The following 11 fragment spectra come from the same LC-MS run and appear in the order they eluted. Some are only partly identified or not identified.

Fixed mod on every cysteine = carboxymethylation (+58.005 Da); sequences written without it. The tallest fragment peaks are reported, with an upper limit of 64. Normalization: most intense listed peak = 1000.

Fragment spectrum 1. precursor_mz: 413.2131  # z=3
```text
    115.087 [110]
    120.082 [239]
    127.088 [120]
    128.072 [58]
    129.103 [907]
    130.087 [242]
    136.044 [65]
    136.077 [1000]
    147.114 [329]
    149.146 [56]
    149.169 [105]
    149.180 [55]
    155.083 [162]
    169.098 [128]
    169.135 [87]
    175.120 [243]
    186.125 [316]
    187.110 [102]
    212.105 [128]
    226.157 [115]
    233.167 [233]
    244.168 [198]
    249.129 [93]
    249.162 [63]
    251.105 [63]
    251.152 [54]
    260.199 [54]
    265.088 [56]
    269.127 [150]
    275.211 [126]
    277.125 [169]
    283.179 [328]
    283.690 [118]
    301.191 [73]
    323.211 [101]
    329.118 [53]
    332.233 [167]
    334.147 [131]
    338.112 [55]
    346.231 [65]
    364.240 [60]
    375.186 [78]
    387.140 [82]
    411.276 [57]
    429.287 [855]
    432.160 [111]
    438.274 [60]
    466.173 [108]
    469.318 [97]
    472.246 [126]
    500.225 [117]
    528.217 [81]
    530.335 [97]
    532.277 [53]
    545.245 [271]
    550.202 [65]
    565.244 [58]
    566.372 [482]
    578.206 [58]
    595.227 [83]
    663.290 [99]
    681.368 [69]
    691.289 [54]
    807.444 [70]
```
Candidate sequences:
#1 IM(diox)GPNYTPGKK (0.90)
Formula: C54H88N14O17S | Error: +0.2 ppm
Matched peaks: 147.11 y1+ +K | 275.21 y2+ +K | 332.23 y3+ +G | 429.29 y4+ +P | 530.34 y5+ +T | 807.44 y7+ +NY | 277.13 b2+ +IM(diox) | 334.15 b3+ +G | 545.25 b5+ +PN | 129.10 y1-H2O+ | 130.09 y1-NH3+ | 411.28 y4-H2O+ | 528.22 b5-NH3+ | 691.29 b6-NH3+ | 249.13 a2+ | 269.13 int GPN | 283.18 int PGK | 432.16 int M(diox)GPN | 136.08 imm Y

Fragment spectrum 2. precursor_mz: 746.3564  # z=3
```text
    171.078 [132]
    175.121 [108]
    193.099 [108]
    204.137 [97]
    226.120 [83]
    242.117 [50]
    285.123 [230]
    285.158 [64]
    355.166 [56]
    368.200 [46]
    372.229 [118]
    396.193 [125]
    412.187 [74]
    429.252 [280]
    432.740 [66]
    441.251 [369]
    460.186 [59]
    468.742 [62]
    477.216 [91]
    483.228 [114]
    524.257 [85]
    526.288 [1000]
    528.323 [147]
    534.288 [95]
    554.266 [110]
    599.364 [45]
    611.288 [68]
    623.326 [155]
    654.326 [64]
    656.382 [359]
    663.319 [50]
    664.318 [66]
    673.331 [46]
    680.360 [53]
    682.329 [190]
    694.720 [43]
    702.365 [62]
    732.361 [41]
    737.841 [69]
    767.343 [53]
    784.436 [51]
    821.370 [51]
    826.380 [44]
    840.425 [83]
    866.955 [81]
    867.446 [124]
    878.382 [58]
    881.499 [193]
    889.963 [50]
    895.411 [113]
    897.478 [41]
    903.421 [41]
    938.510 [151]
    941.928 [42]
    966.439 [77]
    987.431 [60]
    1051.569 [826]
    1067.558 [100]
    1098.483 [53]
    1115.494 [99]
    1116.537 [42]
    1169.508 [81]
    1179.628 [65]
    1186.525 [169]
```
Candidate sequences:
#1 GYP(ox)GNP(ox)GP(ox)AGAAGAP(ox)GPQGAVGPAGK (0.35)
Matched peaks: 204.14 y2+ +GK | 372.23 y4+ +PA | 429.25 y5+ +G | 528.32 y6+ +V | 599.36 y7+ +A | 656.38 y8+ +G | 784.44 y9+ +Q | 881.50 y10+ +P | 441.25 y10++ | 938.51 y11+ +G | 1051.57 y12+ +P(ox) | 526.29 y12++ | 1179.63 y14+ +GA | 866.96 y21++ | 987.43 b11+ | 1115.49 b13+ +AG | 1186.53 b14+ +A | 432.74 y10-NH3++ | 1169.51 b14-NH3+ | 193.10 a2+ | 171.08 int P(ox)G | 226.12 int PQ | 242.12 int GP(ox)A | 285.12 int P(ox)GN | 285.16 int GAVG | 355.17 int P(ox)GP(ox)A | 396.19 int P(ox)GPQ | 412.19 int P(ox)GP(ox)AG | 483.23 int P(ox)GP(ox)AGA | 524.26 int P(ox)GPQGA

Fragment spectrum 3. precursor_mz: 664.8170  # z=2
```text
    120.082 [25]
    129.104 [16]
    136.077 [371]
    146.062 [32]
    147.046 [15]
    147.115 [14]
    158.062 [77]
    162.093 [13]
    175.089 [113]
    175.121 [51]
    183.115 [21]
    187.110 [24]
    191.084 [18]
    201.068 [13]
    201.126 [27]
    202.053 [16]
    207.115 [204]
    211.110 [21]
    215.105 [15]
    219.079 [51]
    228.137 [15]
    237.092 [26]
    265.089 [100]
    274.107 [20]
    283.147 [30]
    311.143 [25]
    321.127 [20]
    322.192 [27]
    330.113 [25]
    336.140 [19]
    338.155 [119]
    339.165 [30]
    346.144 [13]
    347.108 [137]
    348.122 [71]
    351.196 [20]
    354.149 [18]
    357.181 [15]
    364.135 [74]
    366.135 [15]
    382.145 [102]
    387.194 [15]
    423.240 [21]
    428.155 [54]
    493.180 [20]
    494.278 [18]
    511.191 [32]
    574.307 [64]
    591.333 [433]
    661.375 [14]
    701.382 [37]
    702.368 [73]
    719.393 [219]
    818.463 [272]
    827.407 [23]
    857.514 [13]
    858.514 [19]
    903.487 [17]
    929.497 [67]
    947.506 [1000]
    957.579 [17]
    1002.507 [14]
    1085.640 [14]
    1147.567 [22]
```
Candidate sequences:
#1 YW(diox)EVQPATFR (0.90)
Formula: C62H85N15O18 | Error: -0.2 ppm
Matched peaks: 175.12 y1+ +R | 322.19 y2+ +F | 423.24 y3+ +T | 494.28 y4+ +A | 591.33 y5+ +P | 719.39 y6+ +Q | 818.46 y7+ +V | 947.51 y8+ +E | 382.15 b2+ +YW(diox) | 511.19 b3+ +E | 574.31 y5-NH3+ | 701.38 y6-H2O+ | 702.37 y6-NH3+ | 351.20 y6-H2O++ | 929.50 y8-H2O+ | 1147.57 y9-H2O+ | 364.14 b2-H2O+ | 493.18 b3-H2O+ | 354.15 a2+ | 228.14 int VQ | 330.11 int W(diox)E-H2O | 348.12 int W(diox)E | 357.18 int EVQ | 120.08 imm F | 136.08 imm Y

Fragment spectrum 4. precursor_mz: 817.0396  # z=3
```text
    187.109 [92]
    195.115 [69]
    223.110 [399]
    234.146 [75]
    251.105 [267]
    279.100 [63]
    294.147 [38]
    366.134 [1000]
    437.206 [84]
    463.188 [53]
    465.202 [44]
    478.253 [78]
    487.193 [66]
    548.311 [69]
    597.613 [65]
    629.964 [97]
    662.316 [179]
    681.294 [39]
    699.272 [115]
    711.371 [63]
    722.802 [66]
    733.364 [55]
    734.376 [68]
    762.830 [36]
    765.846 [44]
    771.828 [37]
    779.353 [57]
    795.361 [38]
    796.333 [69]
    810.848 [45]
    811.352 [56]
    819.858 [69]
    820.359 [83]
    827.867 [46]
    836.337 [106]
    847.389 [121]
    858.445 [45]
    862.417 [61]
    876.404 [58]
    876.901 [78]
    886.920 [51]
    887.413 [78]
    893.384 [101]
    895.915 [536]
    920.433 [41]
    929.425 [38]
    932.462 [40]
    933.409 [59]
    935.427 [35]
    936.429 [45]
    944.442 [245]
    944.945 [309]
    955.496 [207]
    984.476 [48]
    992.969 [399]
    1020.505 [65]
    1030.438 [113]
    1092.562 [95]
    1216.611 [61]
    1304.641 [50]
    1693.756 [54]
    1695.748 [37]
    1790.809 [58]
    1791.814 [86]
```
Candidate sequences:
#1 SYDVPPPP(ox)M(ox)EPDHPFYSNISK (0.70)
Matched peaks: 234.15 y2+ +SK | 548.31 y5+ +SNI | 711.37 y6+ +Y | 858.45 y7+ +F | 955.50 y8+ +P | 478.25 y8++ | 1092.56 y9+ +H | 1304.64 y11+ +PD | 1693.76 y14+ +P(ox)M(ox)E | 847.39 y14++ | 1790.81 y15+ +P | 895.92 y15++ | 944.44 y16++ +P | 992.97 y17++ +P | 251.11 b2+ +SY | 366.13 b3+ +D | 465.20 b4+ +V | 223.11 a2+ | 437.21 a4+ | 195.12 int PP | 279.10 int YD | 487.19 int PP(ox)M(ox)E | 681.29 int PPPP(ox)M(ox)E | 699.27 int PP(ox)M(ox)EPD | 944.95 y16++ M+1 | 1791.81 y15+ M+1

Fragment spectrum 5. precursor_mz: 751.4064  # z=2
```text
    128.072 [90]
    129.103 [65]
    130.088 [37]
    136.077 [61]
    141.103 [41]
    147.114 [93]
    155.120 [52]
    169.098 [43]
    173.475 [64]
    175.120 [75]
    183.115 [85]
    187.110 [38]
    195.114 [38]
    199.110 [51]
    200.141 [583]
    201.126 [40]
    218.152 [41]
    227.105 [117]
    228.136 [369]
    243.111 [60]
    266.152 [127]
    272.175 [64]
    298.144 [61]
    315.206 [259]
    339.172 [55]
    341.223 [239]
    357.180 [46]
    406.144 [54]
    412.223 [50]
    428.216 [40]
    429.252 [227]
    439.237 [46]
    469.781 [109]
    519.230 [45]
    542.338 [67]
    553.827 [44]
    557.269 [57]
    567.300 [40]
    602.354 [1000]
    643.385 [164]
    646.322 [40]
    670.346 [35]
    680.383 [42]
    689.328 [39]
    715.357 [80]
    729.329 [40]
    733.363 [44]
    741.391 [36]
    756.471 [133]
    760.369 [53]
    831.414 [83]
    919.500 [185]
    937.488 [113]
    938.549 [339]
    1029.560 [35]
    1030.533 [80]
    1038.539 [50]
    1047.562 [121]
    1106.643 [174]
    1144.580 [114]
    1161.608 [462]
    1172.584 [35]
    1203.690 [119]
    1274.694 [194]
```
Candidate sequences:
#1 NLINQM(diox)LTINPAK (0.90)
Formula: C64H112N18O21S | Error: +0.8 ppm
Matched peaks: 147.11 y1+ +K | 218.15 y2+ +A | 315.21 y3+ +P | 429.25 y4+ +N | 542.34 y5+ +I | 643.39 y6+ +T | 756.47 y7+ +L | 919.50 y8+ +M(diox) | 1047.56 y9+ +Q | 1161.61 y10+ +N | 1274.69 y11+ +I | 228.14 b2+ +NL | 341.22 b3+ +I | 129.10 y1-H2O+ | 130.09 y1-NH3+ | 201.13 y2-NH3+ | 412.22 y4-NH3+ | 1029.56 y9-H2O+ | 1030.53 y9-NH3+ | 1144.58 y10-NH3+ | 729.33 b6-NH3+ | 200.14 a2+ | 141.10 int PA-CO | 169.10 int PA | 243.11 int NQ | 406.14 int NQM(diox) | 519.23 int INQM(diox)

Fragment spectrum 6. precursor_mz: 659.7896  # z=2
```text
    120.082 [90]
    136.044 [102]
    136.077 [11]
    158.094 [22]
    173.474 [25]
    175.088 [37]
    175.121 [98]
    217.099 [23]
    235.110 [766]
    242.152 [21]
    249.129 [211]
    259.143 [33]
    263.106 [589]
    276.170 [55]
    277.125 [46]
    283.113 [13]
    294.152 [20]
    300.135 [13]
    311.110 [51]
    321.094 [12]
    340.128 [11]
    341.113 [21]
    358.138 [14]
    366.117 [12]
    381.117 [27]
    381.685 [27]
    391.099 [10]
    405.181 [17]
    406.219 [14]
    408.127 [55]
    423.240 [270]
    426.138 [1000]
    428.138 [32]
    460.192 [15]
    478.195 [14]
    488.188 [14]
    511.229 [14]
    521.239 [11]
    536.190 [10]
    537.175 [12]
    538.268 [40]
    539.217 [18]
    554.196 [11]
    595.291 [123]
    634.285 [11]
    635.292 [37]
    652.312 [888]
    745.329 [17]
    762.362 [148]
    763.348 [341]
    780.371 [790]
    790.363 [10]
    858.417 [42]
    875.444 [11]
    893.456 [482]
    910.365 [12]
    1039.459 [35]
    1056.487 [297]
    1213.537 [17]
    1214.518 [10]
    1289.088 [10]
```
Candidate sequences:
#1 DFM(diox)IQGGDFTR (0.90)
Formula: C56H83N15O20S | Error: -1.0 ppm
Matched peaks: 175.12 y1+ +R | 276.17 y2+ +T | 423.24 y3+ +F | 538.27 y4+ +D | 595.29 y5+ +G | 652.31 y6+ +G | 780.37 y7+ +Q | 893.46 y8+ +I | 1056.49 y9+ +M(diox) | 263.11 b2+ +DF | 426.14 b3+ +M(diox) | 539.22 b4+ +I | 158.09 y1-NH3+ | 259.14 y2-NH3+ | 521.24 y4-NH3+ | 762.36 y7-H2O+ | 763.35 y7-NH3+ | 381.69 y7-H2O++ | 875.44 y8-H2O+ | 1039.46 y9-NH3+ | 408.13 b3-H2O+ | 235.11 a2+ | 511.23 a4+ | 242.15 int IQ | 249.13 int M(diox)I-CO | 277.13 int M(diox)I | 283.11 int FM(diox)-CO | 311.11 int FM(diox) | 358.14 int QGGD | 405.18 int M(diox)IQ | 120.08 imm F

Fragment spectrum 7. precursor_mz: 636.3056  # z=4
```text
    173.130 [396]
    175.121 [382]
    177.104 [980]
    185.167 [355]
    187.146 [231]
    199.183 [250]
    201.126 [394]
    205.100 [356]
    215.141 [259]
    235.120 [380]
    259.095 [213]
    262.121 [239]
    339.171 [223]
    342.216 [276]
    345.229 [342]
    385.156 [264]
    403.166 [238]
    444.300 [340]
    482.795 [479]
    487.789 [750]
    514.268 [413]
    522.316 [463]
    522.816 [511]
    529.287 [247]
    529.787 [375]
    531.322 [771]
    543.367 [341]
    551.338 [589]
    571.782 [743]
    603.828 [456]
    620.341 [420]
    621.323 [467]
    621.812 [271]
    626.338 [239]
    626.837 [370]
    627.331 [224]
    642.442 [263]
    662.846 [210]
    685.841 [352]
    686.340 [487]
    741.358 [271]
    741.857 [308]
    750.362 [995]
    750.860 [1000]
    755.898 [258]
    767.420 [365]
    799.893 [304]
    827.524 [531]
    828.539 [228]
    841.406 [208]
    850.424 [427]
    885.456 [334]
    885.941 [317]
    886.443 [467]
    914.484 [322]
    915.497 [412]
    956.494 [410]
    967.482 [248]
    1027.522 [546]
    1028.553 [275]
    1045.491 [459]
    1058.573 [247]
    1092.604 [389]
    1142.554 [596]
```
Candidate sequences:
#1 GFGFVTYATVEEVDAAM(diox)NARPHK (0.35)
Matched peaks: 885.46 y7+ | 956.49 y8+ +A | 1027.52 y9+ +A | 514.27 y9++ | 1142.55 y10+ +D | 571.78 y10++ | 621.32 y11++ +V | 685.84 y12++ +E | 750.36 y13++ +E | 799.89 y14++ +V | 850.42 y15++ +T | 885.94 y16++ +A | 967.48 y17++ +Y | 205.10 b2+ +GF | 262.12 b3+ +G | 741.36 y13-H2O++ | 741.86 y13-NH3++ | 841.41 y15-H2O++ | 177.10 a2+ | 686.34 y12++ M+1 | 750.86 y13++ M+1 | 886.44 y16++ M+1

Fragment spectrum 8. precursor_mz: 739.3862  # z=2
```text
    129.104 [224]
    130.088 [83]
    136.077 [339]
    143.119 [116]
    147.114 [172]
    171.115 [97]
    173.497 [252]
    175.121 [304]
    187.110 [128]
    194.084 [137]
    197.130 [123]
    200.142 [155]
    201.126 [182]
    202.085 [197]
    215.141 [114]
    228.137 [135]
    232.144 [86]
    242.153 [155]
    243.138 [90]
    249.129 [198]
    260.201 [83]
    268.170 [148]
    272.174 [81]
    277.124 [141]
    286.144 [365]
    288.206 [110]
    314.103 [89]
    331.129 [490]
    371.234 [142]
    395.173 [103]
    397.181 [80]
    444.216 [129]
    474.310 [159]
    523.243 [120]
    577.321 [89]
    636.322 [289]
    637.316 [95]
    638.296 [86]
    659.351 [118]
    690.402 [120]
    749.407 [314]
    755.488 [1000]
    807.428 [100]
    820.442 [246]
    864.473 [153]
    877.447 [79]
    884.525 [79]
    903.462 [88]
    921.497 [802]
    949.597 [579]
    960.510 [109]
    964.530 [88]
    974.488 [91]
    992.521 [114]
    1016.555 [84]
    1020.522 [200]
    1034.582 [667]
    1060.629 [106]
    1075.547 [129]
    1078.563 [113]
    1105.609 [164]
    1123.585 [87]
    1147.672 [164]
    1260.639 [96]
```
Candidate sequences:
#1 SNEILTAIIQGM(diox)R (0.90)
Formula: C61H108N18O22S | Error: -1.9 ppm
Matched peaks: 175.12 y1+ +R | 395.17 y3+ +GM(diox) | 523.24 y4+ +Q | 636.32 y5+ +I | 749.41 y6+ +I | 820.44 y7+ +A | 921.50 y8+ +T | 1034.58 y9+ +L | 1147.67 y10+ +I | 202.09 b2+ +SN | 331.13 b3+ +E | 444.22 b4+ +I | 1016.56 y9-H2O+ | 314.10 b3-NH3+

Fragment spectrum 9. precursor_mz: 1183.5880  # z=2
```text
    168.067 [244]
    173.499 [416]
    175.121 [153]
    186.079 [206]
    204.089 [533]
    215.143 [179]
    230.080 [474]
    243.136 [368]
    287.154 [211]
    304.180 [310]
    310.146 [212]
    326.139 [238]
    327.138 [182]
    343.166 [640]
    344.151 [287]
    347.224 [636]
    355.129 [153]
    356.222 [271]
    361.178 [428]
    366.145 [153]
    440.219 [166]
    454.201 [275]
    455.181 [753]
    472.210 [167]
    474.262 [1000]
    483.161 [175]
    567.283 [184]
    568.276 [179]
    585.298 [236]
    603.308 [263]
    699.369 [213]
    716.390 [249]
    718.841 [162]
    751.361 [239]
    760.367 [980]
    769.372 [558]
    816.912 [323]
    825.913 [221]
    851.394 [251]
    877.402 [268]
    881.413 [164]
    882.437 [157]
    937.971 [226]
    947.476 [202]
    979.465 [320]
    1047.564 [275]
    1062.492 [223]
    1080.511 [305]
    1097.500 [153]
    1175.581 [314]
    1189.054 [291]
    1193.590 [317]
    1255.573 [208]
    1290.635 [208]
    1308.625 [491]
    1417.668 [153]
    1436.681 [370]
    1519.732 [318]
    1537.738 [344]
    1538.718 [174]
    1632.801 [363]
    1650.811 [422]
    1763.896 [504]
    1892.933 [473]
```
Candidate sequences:
#1 EENVEIHQTLDQTLLELNN(deam)L (0.80)
#2 EENVEIHQTLDQTLLELN(deam)NL (0.15)
The site of the modification is ambiguous.
Matched peaks under the best match: 361.18 y3+ +NN(deam)L | 474.26 y4+ +L | 603.31 y5+ +E | 716.39 y6+ +L | 472.21 b4+ | 851.39 b7+ +EIH | 979.47 b8+ +Q | 1080.51 b9+ +T | 1193.59 b10+ +L | 1308.63 b11+ +D | 1436.68 b12+ +Q | 718.84 b12++ | 1537.74 b13+ +T | 769.37 b13++ | 1650.81 b14+ +L | 825.91 b14++ | 1763.90 b15+ +L | 882.44 b15++ | 1892.93 b16+ +E | 343.17 y3-H2O+ | 344.15 y3-NH3+ | 585.30 y5-H2O+ | 699.37 y6-NH3+ | 355.13 b3-H2O+ | 454.20 b4-H2O+ | 455.18 b4-NH3+ | 1062.49 b9-H2O+ | 1175.58 b10-H2O+ | 1290.64 b11-H2O+ | 1519.73 b13-H2O+ | 760.37 b13-H2O++ | 1632.80 b14-H2O+ | 816.91 b14-H2O++ | 937.97 b16-H2O++ | 215.14 int TL | 230.08 int NN(deam) | 243.14 int EI | 356.22 int LLE

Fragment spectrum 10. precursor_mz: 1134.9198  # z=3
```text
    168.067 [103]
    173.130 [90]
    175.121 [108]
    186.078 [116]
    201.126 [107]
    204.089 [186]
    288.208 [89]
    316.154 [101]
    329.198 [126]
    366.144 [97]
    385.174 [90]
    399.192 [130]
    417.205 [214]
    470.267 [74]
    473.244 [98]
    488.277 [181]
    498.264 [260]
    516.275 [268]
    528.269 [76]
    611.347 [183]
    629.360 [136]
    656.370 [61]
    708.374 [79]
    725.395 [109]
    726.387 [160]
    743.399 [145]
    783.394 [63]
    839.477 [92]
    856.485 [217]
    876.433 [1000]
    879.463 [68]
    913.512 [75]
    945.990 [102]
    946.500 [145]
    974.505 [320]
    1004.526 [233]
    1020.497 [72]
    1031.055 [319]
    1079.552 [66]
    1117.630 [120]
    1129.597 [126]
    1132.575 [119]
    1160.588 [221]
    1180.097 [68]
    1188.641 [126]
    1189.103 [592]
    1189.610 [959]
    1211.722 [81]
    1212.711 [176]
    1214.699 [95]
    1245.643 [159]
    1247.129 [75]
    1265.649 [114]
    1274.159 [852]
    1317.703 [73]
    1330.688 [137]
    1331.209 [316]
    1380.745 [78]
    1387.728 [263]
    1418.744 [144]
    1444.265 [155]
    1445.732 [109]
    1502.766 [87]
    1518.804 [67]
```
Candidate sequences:
#1 SITDVINIGIGGSDLGP(ox)LM(ox)VTEALKPYSAEGPR (0.70)
Matched peaks: 175.12 y1+ +R | 329.20 y3+ +GP | 876.43 y8+ | 1004.53 y9+ +K | 1117.63 y10+ +L | 1188.64 y11+ +A | 1317.70 y12+ +E | 1418.74 y13+ +T | 945.99 y17++ | 974.51 y18++ +G | 1031.06 y19++ +L | 1160.59 y22++ +GSD | 1189.10 y23++ +G | 1245.64 y24++ +I | 1274.16 y25++ +G | 1330.69 y26++ +I | 1387.73 y27++ +N | 1444.27 y28++ +I | 201.13 b2+ +SI | 417.21 b4+ +TD | 516.28 b5+ +V | 629.36 b6+ +I | 743.40 b7+ +N | 856.49 b8+ +I | 913.51 b9+ +G | 1079.55 y20-H2O++ | 1180.10 y23-H2O++ | 1265.65 y25-NH3++ | 399.19 b4-H2O+ | 498.26 b5-H2O+ | 611.35 b6-H2O+ | 725.40 b7-H2O+ | 726.39 b7-NH3+ | 839.48 b8-NH3+ | 173.13 a2+ | 488.28 a5+ | 316.15 int TDV | 1189.61 y23++ M+1

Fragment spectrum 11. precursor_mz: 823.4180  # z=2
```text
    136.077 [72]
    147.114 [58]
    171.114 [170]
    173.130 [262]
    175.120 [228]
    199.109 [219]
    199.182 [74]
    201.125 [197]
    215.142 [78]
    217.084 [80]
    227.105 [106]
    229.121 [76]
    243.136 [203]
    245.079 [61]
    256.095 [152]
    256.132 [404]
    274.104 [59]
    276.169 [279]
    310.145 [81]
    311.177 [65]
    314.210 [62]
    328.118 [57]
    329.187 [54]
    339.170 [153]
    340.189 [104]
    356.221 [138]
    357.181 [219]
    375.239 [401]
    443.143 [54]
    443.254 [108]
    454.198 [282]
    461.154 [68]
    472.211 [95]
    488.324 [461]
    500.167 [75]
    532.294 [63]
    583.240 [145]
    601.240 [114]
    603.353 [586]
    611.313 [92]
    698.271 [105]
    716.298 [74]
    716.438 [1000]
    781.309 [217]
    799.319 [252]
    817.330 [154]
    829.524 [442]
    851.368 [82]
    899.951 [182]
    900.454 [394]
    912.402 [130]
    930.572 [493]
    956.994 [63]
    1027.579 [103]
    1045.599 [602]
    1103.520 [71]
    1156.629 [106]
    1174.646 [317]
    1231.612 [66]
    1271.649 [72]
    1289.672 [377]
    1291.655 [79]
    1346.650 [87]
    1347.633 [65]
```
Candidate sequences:
#1 (fo)-GLGTDEDTIIDIVTR (0.85)
Formula: C69H116N18O28 | Error: +0.5 ppm
Matched peaks: 175.12 y1+ +R | 276.17 y2+ +T | 375.24 y3+ +V | 488.32 y4+ +I | 603.35 y5+ +D | 716.44 y6+ +I | 829.52 y7+ +I | 930.57 y8+ +T | 1045.60 y9+ +D | 1174.65 y10+ +E | 1289.67 y11+ +D | 199.11 b2+ +(fo)-GL | 256.13 b3+ +G | 357.18 b4+ +T | 472.21 b5+ +D | 817.33 b8+ +EDT | 1156.63 y10-H2O+ | 339.17 b4-H2O+ | 454.20 b5-H2O+ | 583.24 b6-H2O+ | 698.27 b7-H2O+ | 799.32 b8-H2O+ | 912.40 b9-H2O+ | 171.11 a2+ | 329.19 a4+ | 173.13 int VT-CO | 201.13 int VT | 215.14 int TI | 217.08 int TD | 229.12 int ID | 245.08 int DE | 256.10 int GTD-H2O | 274.10 int GTD | 314.21 int IVT | 443.25 int DTII | 461.15 int TDED

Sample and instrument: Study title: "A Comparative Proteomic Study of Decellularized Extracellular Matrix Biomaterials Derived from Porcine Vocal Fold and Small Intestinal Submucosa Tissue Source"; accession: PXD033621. The sample analysed here came from Sus scrofa. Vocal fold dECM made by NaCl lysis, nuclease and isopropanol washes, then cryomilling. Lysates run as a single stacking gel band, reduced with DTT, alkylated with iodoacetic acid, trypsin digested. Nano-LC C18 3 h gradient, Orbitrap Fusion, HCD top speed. The sample: material: small intestinal submucosa; treatment: decellularized (commercial). enzyme=trypsin. For these measurements the instrument was Orbitrap Fusion.